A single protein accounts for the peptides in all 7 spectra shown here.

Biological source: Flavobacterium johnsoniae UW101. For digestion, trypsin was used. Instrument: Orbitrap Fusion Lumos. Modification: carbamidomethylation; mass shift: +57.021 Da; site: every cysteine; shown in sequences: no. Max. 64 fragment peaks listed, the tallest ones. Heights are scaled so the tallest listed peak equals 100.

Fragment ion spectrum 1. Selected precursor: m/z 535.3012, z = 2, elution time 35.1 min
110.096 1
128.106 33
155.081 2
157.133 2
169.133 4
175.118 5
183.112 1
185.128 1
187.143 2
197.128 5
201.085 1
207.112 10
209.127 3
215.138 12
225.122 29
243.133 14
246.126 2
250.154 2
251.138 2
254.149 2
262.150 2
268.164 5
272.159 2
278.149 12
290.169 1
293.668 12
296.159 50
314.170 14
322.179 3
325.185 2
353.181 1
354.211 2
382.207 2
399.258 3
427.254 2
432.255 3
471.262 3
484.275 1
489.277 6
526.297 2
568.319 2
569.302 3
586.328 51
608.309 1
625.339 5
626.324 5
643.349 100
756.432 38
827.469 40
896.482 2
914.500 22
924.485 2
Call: (+42.01)-LSALGPGGLSR
Estimated confidence: probable, 85%
Assignments: {"175.118": "y1", "262.150": "y2", "432.255": "y4", "489.277": "y5", "586.328": "y6", "293.668": "y6 2+", "643.349": "y7", "322.179": "y7 2+", "756.432": "y8", "827.469": "y9", "914.500": "y10", "243.133": "b2", "314.170": "b3", "427.254": "b4", "484.275": "b5", "471.262": "y5-H2O", "568.319": "y6-H2O", "569.302": "y6-NH3", "625.339": "y7-H2O", "626.324": "y7-NH3", "225.122": "b2-H2O", "296.159": "b3-H2O", "128.106": "a1", "215.138": "a2", "399.258": "a4", "526.297": "precursor-H2O 2+", "155.081": "int. GP", "157.133": "int. AL-CO", "185.128": "int. AL", "254.149": "int. SAL-H2O", "268.164": "int. LGP", "272.159": "int. SAL", "325.185": "int. LGPG"}

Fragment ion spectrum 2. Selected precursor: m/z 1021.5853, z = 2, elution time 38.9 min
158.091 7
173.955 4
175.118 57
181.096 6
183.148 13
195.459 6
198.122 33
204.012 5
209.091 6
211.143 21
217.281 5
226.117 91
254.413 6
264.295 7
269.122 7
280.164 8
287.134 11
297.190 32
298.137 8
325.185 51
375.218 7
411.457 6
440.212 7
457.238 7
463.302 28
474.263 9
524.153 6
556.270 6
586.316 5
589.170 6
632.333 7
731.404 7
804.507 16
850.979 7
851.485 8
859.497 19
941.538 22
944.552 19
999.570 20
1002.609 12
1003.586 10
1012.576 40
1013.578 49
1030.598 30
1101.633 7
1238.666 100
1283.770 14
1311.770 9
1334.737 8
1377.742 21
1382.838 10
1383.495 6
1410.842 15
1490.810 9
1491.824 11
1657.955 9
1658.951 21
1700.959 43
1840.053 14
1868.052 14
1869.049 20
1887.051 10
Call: (+26.02)-QAVPLIRPEAPIVGTGLER
Estimated confidence: probable, 90%
Assignments: {"175.118": "y1", "474.263": "y4", "632.333": "y6", "731.404": "y7", "941.538": "y9", "1012.576": "y10", "1238.666": "y12", "859.497": "y16 2+", "944.552": "y18 2+", "226.117": "b2", "325.185": "b3", "804.507": "b7", "1030.598": "b9", "1101.633": "b10", "1311.770": "b12", "1410.842": "b13", "1868.052": "b18", "158.091": "y1-NH3", "287.134": "y2-NH3", "457.238": "y4-NH3", "1377.742": "y13-NH3", "1700.959": "y16-NH3", "850.979": "y16-NH3 2+", "209.091": "b2-NH3", "1013.578": "b9-NH3", "198.122": "a2", "297.190": "a3", "1002.609": "a9", "1283.770": "a12", "1382.838": "a13", "1840.053": "a18", "183.148": "int. PL-CO", "211.143": "int. PL", "298.137": "int. PEA", "851.485": "y16-NH3 2+ M+1", "1869.049": "b18 M+1"}

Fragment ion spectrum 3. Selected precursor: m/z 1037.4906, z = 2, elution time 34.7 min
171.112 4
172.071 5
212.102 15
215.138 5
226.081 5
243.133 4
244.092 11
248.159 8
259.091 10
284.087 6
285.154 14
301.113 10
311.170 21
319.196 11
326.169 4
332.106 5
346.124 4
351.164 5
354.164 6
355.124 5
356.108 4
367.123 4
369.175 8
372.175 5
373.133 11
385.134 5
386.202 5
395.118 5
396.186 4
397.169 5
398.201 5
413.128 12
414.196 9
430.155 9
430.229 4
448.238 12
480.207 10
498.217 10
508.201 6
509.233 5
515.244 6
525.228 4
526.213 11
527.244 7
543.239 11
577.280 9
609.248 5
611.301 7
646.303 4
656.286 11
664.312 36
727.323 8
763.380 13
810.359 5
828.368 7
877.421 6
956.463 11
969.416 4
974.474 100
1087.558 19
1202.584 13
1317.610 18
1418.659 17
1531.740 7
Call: LGNEELTN(+0.98)DIPNVSEEATK
Estimated confidence: secure, 99%
Assignments: {"248.159": "y2", "319.196": "y3", "448.238": "y4", "577.280": "y5", "664.312": "y6", "763.380": "y7", "877.421": "y8", "974.474": "y9", "1087.558": "y10", "1202.584": "y11", "1317.610": "y12", "1418.659": "y13", "1531.740": "y14", "171.112": "b2", "285.154": "b3", "414.196": "b4", "543.239": "b5", "430.229": "y4-H2O", "646.303": "y6-H2O", "956.463": "y9-H2O", "396.186": "b4-H2O", "397.169": "b4-NH3", "525.228": "b5-H2O", "526.213": "b5-NH3", "969.416": "b9-H2O", "386.202": "a4", "515.244": "a5", "172.071": "int. GN", "212.102": "int. PN", "215.138": "int. LT", "226.081": "int. NE-H2O", "243.133": "int. EL", "244.092": "int. NE", "259.091": "int. EE", "301.113": "int. GNE", "311.170": "int. PNV", "326.169": "int. DIP", "332.106": "int. TN(+0.98)D", "346.124": "int. SEE", "354.164": "int. EEL-H2O", "355.124": "int. NEE-H2O", "372.175": "int. EEL", "373.133": "int. NEE", "398.201": "int. PNVS", "430.155": "int. GNEE", "527.244": "int. PNVSE", "656.286": "int. PNVSEE"}

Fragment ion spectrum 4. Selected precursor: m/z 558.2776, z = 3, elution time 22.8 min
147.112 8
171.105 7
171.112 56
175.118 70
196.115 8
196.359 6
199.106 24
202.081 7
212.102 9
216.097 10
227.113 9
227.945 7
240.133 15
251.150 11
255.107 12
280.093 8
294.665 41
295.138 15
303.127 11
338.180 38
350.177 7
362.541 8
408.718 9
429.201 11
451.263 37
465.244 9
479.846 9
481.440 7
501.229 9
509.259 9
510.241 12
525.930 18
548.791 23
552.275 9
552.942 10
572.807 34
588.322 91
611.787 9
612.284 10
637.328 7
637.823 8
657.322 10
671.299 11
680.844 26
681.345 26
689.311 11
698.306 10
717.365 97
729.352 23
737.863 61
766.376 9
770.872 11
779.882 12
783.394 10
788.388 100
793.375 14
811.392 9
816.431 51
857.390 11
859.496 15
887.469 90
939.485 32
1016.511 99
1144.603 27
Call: PTNSEKEAVEHIYR
Estimated confidence: secure, 99%
Assignments: {"175.118": "y1", "338.180": "y2", "451.263": "y3", "588.322": "y4", "294.665": "y4 2+", "717.365": "y5", "816.431": "y6", "408.718": "y6 2+", "887.469": "y7", "1016.511": "y8", "1144.603": "y9", "572.807": "y9 2+", "637.328": "y10 2+", "680.844": "y11 2+", "737.863": "y12 2+", "788.388": "y13 2+", "525.930": "y13 3+", "199.106": "b2", "657.322": "b6", "857.390": "b8", "429.201": "b8 2+", "611.787": "b11 2+", "350.177": "y5-H2O 2+", "729.352": "y12-NH3 2+", "295.138": "b3-H2O", "171.112": "a2", "552.275": "precursor-H2O 3+", "202.081": "int. NS", "216.097": "int. TN", "251.150": "int. HI", "303.127": "int. TNS", "612.284": "b11 2+ M+1", "681.345": "y11 2+ M+1"}

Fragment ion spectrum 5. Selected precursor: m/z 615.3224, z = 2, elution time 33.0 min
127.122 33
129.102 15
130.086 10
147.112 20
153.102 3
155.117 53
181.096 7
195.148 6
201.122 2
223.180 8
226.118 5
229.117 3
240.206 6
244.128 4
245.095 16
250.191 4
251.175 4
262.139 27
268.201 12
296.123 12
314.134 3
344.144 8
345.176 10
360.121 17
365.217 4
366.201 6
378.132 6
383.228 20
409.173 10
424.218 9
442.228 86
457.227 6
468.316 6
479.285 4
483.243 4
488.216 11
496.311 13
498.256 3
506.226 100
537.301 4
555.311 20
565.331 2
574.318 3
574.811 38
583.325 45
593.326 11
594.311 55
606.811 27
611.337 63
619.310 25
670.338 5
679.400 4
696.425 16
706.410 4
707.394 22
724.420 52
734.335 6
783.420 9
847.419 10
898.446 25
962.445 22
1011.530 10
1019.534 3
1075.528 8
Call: (+26.02)-KLDLDIPM(+15.99)DK
Estimated confidence: probable, 90%
Assignments: {"147.112": "y1", "262.139": "y2", "409.173": "y3", "506.226": "y4", "619.310": "y5", "734.335": "y6", "847.419": "y7", "424.218": "y7 2+", "962.445": "y8", "1075.528": "y9", "155.117": "b1", "268.201": "b2", "383.228": "b3", "496.311": "b4", "611.337": "b5", "724.420": "b6", "129.102": "y1-H2O", "130.086": "y1-NH3", "244.128": "y2-H2O", "345.176": "y3-CH4SO", "442.228": "y4-CH4SO", "488.216": "y4-H2O", "555.311": "y5-CH4SO", "670.338": "y6-CH4SO", "783.420": "y7-CH4SO", "898.446": "y8-CH4SO", "1011.530": "y9-CH4SO", "250.191": "b2-H2O", "251.175": "b2-NH3", "365.217": "b3-H2O", "366.201": "b3-NH3", "479.285": "b4-NH3", "593.326": "b5-H2O", "594.311": "b5-NH3", "706.410": "b6-H2O", "707.394": "b6-NH3", "1019.534": "b9-CH4SO", "127.122": "a1", "240.206": "a2", "468.316": "a4", "696.425": "a6", "583.325": "precursor-CH4SO 2+", "606.811": "precursor-NH3 2+", "201.122": "int. LD-CO", "229.117": "int. LD", "245.095": "int. PM(+15.99)", "344.144": "int. DLD", "360.121": "int. PM(+15.99)D", "457.227": "int. LDLD"}

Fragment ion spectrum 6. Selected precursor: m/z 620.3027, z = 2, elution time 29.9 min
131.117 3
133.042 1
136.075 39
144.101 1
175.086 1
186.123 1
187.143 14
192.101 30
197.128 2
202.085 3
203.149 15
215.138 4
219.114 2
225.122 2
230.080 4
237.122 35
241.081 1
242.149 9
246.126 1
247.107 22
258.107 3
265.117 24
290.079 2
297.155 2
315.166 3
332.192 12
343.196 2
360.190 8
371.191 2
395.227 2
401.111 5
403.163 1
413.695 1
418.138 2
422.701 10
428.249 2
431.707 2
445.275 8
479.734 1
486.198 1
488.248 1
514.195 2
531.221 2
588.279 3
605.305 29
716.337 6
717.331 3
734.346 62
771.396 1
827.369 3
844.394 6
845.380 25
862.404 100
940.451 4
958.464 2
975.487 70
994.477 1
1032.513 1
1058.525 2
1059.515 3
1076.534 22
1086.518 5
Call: YTIQECIER(+28.03)
Estimated confidence: probable, 90%
Assignments: {"203.149": "y1", "332.192": "y2", "445.275": "y3", "605.305": "y4", "734.346": "y5", "862.404": "y6", "431.707": "y6 2+", "975.487": "y7", "488.248": "y7 2+", "1076.534": "y8", "265.117": "b2", "186.123": "y1-NH3", "315.166": "y2-NH3", "428.249": "y3-NH3", "588.279": "y4-NH3", "716.337": "y5-H2O", "844.394": "y6-H2O", "845.380": "y6-NH3", "422.701": "y6-H2O 2+", "958.464": "y7-NH3", "479.734": "y7-NH3 2+", "1058.525": "y8-H2O", "1059.515": "y8-NH3", "247.107": "b2-H2O", "360.190": "b3-H2O", "237.122": "a2", "187.143": "int. TI-CO", "197.128": "int. TI-H2O", "215.138": "int. TI", "242.149": "int. IQ", "258.107": "int. QE", "290.079": "int. EC", "343.196": "int. TIQ", "371.191": "int. IQE", "403.163": "int. ECI", "418.138": "int. QEC", "531.221": "int. IQEC", "133.042": "immonium C(cam)", "136.075": "immonium Y"}

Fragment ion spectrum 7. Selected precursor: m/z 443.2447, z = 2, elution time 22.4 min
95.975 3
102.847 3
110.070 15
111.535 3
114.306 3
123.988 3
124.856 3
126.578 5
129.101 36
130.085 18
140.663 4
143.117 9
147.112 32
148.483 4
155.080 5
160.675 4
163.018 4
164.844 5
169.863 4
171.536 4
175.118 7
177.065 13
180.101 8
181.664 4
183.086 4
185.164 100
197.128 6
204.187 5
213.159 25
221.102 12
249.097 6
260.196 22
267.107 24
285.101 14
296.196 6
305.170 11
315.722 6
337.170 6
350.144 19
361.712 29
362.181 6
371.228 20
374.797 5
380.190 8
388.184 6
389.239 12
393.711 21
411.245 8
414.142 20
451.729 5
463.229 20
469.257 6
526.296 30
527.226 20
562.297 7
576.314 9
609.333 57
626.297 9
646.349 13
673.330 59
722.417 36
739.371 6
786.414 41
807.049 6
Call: VLM(+15.99)HELK
Estimated confidence: secure, 99%
Assignments: {"147.112": "y1", "260.196": "y2", "389.239": "y3", "526.296": "y4", "673.330": "y5", "337.170": "y5 2+", "786.414": "y6", "393.711": "y6 2+", "213.159": "b2", "626.297": "b5", "739.371": "b6", "129.101": "y1-H2O", "130.085": "y1-NH3", "371.228": "y3-H2O", "609.333": "y5-CH4SO", "305.170": "y5-CH4SO 2+", "722.417": "y6-CH4SO", "361.712": "y6-CH4SO 2+", "296.196": "b3-CH4SO", "562.297": "b5-CH4SO", "185.164": "a2", "411.245": "precursor-CH4SO 2+", "249.097": "int. HE-H2O", "267.107": "int. HE", "285.101": "int. M(+15.99)H", "362.181": "int. HEL-H2O", "380.190": "int. HEL", "414.142": "int. M(+15.99)HE", "527.226": "int. LM(+15.99)HE", "110.070": "immonium H"}

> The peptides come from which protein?
DNA-directed RNA polymerase subunit beta (rpoB, A5FIJ3).

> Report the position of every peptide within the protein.
YTIQECIER (80-88), PTNSEKEAVEHIYR (315-328), KLDLDIPMDK (368-377), LSALGPGGLSR (490-500), QAVPLIRPEAPIVGTGLER (650-668), LGNEELTNDIPNVSEEATK (810-828), VLMHELK (1254-1260).

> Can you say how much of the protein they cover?
7% coverage, from 89 of 1270 residues.